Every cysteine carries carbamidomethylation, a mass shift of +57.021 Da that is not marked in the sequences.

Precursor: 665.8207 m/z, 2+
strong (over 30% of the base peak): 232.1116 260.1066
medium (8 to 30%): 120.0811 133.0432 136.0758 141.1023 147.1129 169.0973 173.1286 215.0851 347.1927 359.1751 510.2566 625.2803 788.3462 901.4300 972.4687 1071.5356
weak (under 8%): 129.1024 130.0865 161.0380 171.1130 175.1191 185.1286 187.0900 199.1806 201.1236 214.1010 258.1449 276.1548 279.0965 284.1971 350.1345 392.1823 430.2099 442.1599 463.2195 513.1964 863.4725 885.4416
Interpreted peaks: y1 at 147.11 | y2 at 276.15 | y3 at 347.19 | y4 at 510.26 | y5 at 625.28 | y6 at 788.35 | y7 at 901.43 | y8 at 972.47 | y9 at 1071.54 | b2 at 260.11 | b3 at 359.18 | b4 at 430.21 | y1-H2O at 129.10 | y1-NH3 at 130.09 | y2-H2O at 258.14 | a1 at 133.04 | a2 at 232.11 | VA internal at 171.11 | AL internal at 185.13 | YD internal at 279.10 | VAL internal at 284.20 | DYA internal at 350.13 | LYD internal at 392.18 | YDY internal at 442.16 | ALYD internal at 463.22 | YDYA internal at 513.20 | Y immonium at 136.08
Leading candidate: CVVALYDYAEK (0.99)
Formula: C60H91N13O19S
Calculated monoisotopic mass: 1329.6275 Da
Precursor mass error: -0.5 ppm
Backbone bonds with an ion: 9 of 10
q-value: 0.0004
Termini: one end was not made by the enzyme

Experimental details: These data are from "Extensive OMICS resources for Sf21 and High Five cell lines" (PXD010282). The study covers Spodoptera frugiperda and Trichoplusia ni. Recorded for this sample: strain: Sf21; material: cells; extract: tryptic peptides, high pH reversed-phase prefractionated; method: MaxQuant Andromeda peak list, HCD FTMS. The enzyme used for digestion was trypsin. These are deconvoluted peaks, so an ion of higher charge, the precursor included, can appear at its 1+ m/z.